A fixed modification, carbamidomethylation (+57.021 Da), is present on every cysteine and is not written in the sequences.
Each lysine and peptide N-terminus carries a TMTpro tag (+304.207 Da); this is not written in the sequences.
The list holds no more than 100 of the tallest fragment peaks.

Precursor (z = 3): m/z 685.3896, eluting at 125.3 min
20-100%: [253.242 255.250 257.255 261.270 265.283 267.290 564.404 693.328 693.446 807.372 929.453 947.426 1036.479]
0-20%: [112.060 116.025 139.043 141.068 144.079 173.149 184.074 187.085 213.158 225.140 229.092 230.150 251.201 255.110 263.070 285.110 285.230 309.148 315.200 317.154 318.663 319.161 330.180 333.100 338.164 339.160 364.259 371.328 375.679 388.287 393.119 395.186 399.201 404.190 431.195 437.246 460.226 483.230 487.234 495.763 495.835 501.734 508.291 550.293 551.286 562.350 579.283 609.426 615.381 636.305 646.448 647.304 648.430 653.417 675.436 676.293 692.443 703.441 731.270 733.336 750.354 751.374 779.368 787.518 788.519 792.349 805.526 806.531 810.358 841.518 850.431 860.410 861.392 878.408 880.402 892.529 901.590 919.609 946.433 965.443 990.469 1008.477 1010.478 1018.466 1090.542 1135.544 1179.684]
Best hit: CNGGGGASAVLIEKL
P(correct): 0.99
Formula: C76[13C]14H154N20[15N]4O27S | Calculated monoisotopic mass: 2053.1487 Da | Precursor error: -0.8 ppm | Share of listed intensity explained: 30% | Bond coverage: 12 of 14 | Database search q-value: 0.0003 | Observed mass: 2053.147 Da | Specificity: one end was not made by the enzyme | Residues the ladder does not order: C1-N2, K14-L15
Annotated peaks: 807.372 is b6+, 947.426 is b8-H2O+, 1036.479 is b9+, 693.328 is b4+, 693.446 is y3+, 564.404 is y2+, 806.531 is y4+, 965.443 is b8+, 750.354 is b5+, 878.408 is b7+, 636.305 is b3+, 229.092 is int NGG, 675.436 is y3-H2O+, 1135.544 is b10+, 919.609 is y5+, 1018.466 is b9-H2O+, 788.519 is y4-H2O+, 676.293 is b4-NH3+, 1008.477 is a9+, 860.410 is b7-H2O+, 579.283 is b2+, 551.286 is a2+, 437.246 is a1+, 901.590 is y5-H2O+, 861.392 is b7-NH3+

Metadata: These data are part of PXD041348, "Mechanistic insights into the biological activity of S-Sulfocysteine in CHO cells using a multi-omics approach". Taxonomy: Cricetulus griseus. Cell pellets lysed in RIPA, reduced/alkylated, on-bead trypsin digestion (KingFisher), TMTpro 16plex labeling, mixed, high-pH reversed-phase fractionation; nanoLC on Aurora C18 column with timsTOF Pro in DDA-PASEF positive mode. Recorded for this sample: run type: fraction series; strain: CHO-K1 GS; material: cells; extract: tryptic peptides, high pH reversed-phase fraction; fraction: fraction 3. Protein cleavage by trypsin. Acquired on timsTOF Pro.